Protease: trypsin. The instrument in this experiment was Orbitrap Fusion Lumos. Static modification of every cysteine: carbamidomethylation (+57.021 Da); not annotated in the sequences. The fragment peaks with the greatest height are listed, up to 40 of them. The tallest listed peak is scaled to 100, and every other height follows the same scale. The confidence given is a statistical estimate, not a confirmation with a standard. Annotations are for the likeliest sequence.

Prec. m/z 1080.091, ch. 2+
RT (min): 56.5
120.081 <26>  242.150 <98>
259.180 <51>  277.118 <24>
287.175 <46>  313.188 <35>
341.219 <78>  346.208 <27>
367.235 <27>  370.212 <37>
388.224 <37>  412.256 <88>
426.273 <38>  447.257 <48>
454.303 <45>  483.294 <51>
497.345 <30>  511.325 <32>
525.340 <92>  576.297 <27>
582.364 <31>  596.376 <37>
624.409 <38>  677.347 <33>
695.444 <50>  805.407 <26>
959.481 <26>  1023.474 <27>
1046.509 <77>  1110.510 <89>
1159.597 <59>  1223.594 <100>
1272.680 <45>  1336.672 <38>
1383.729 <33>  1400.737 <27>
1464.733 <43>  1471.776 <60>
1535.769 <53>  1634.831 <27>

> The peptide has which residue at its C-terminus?
K, lysine.

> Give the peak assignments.
y4 (346.208), y5 (447.257), y6 (576.297), y7 (677.347), y8 (805.407), y10 (1023.474), y11 (1110.510), y12 (1223.594), y13 (1336.672), y14 (1464.733), y15 (1535.769), y16 (1634.831), b3 (242.150), b4 (341.219), b5 (454.303), b6 (525.340), b7 (624.409), b8 (695.444), y10-64 (959.481), y11-64 (1046.509), y12-64 (1159.597), y13-64 (1272.680), y14-64 (1400.737), y15-64 (1471.776), a6 (497.345), AQI internal (313.188), VAQI internal (412.256), AQIL internal (426.273)

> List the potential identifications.
GALVLAVAQILSAM[+15.9949]QTETGAAK
Estimated confidence: 99%
Close rivals: none found

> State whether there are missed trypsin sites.
It has none.

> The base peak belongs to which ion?
The peak at m/z 1223.594 is the ion y12, which here means the last 12 residues (LSAMQTETGAAK), charge 1+.

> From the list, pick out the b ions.
b3, b4, b5, b6, b7 and b8.

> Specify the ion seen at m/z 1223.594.
The signal at m/z 1223.594 corresponds to y12, namely the last 12 residues (LSAMQTETGAAK), charge 1+.